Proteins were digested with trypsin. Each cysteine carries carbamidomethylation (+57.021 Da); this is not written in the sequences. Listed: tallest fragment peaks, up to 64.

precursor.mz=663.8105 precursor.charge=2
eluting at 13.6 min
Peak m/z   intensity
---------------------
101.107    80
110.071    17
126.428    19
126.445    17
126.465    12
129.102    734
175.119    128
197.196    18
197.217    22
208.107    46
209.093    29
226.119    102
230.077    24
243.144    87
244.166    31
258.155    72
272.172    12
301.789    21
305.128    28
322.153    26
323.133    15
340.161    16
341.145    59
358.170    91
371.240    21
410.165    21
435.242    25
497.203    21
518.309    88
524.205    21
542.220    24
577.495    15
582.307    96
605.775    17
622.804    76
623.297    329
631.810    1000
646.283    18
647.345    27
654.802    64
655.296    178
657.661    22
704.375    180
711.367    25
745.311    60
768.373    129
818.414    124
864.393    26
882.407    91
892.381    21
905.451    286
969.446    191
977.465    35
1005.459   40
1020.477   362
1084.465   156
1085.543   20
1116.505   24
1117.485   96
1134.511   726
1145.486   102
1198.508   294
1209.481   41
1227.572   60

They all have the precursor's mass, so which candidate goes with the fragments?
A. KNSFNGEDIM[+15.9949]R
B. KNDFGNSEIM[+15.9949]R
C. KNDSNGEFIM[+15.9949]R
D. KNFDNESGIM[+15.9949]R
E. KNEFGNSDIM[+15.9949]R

C, i.e. KNDSNGEFIM[+15.9949]R.

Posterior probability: 0.99
Fragment assignments: p-CH4SO++ = 631.810, y10-CH4SO = 1134.511, y9-CH4SO = 1020.477, y10 = 1198.508, y8-CH4SO = 905.451, y8 = 969.446, y6-CH4SO = 704.375, p-NH3++ = 655.296, y9 = 1084.465, y6 = 768.373, y1 = 175.119, y7-CH4SO = 818.414, b2-NH3 = 226.119, y4 = 582.307, y7 = 882.407, b3 = 358.170, y4-CH4SO = 518.309, b2 = 243.144, a1 = 101.107, y2-CH4SO = 258.155, p-H2O++ = 654.802, b7 = 745.311, b3-NH3 = 341.145, b9 = 1005.459, a9 = 977.465, y2-NH3 = 305.128, y7-H2O = 864.393, y2 = 322.153, y3 = 435.242, b5-NH3 = 542.220, b8 = 892.381, y3-CH4SO = 371.240, b3-H2O = 340.161